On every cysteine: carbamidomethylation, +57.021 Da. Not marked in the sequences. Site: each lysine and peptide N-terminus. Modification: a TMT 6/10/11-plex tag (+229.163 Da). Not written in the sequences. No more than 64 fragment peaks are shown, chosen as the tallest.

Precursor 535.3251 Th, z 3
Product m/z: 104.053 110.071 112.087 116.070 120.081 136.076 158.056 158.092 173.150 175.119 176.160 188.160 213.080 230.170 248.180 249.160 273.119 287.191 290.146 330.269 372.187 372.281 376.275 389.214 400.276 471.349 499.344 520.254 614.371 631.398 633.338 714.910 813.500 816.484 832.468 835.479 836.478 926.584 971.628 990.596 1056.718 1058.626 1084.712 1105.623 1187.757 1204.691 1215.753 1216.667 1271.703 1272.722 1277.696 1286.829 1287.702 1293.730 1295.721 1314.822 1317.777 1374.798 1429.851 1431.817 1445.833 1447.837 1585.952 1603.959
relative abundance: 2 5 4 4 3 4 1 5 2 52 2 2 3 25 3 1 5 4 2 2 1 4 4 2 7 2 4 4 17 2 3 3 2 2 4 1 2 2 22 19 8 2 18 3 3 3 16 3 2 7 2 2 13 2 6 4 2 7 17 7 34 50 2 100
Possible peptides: {"GLVDKIMVDR": "very strong, 99%"}
Modifications: only the fixed ones; Calculated monoisotopic mass: 1602.9533 Da; Error: +0.1 ppm; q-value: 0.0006; From protein: Plectin (PLEC, Q15149); Protein positions: 4476-4485; Observed mass: 1602.953 Da
Ions assigned:
mz,ion
104.053,imm. M
112.087,imm. R-NH3
158.092,y1-NH3
175.119,y1
230.170,intact tag
273.119,y2-NH3
287.191,b1
290.146,y2
372.187,y3-NH3
372.281,a2
389.214,y3
400.276,b2
471.349,a3
499.344,b3
520.254,y4
614.371,b4
633.338,y5
971.628,b5
990.596,y6
1056.718,a6
1084.712,b6
1105.623,y7
1187.757,a7
1204.691,y8
1215.753,b7
1286.829,a8
1314.822,b8
1317.777,y9
1429.851,b9
1603.959,precursor

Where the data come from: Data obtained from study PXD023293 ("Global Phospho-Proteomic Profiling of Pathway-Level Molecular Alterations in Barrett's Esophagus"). The analysed material came from Homo sapiens. Experimental condition: material: esophageal biopsy; multiplexed: Barrett's esophagus, paired adjacent normal and non-Barrett's control biopsies. Protease used: trypsin. Data acquired on Q Exactive HF-X. The software merged each recognised isotope cluster into one peak at charge 1.